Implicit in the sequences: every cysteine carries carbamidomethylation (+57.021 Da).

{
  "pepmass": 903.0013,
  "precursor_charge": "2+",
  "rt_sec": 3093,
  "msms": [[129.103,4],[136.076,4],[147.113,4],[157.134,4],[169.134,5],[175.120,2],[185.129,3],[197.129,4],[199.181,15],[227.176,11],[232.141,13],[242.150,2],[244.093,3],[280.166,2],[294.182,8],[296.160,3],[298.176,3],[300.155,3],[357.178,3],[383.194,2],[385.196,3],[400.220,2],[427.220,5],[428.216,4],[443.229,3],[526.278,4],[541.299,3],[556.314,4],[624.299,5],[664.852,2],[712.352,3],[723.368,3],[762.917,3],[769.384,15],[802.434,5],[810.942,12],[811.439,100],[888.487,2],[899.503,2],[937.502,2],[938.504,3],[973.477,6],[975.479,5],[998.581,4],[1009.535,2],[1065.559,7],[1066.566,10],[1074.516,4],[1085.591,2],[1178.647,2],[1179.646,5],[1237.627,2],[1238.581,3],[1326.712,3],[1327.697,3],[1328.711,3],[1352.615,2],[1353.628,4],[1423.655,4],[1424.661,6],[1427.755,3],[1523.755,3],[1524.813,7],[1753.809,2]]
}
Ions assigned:
147.113	y(1)
294.182	y(2)
624.299	y(5)
723.368	y(6)
937.502	y(8)
1065.559	y(10)
1178.647	y(11)
810.942	y(15)²⁺
185.129	b(2)
129.103	y(1)-H2O
157.134	a(2)
Candidates:
1) ALPPTFLGATIVSNEFK | toss-up, 50%
2) ALPPTFLGATLVSNEFK | toss-up, 50%
Leucine and isoleucine cannot be told apart here.

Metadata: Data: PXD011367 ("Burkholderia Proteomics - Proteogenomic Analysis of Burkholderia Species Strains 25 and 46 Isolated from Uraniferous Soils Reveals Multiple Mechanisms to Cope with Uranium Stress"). Organism: Burkholderia sp. H5.7(2011). Recorded for this sample: strain: SRS-46; genome: SAMN08567954; material: cells; treatment: untreated (no uranium); dose: 0 µM uranium; time: 1 day; medium: 4 M medium with 0.04% yeast extract. Digested with trypsin. Data were collected on Q Exactive.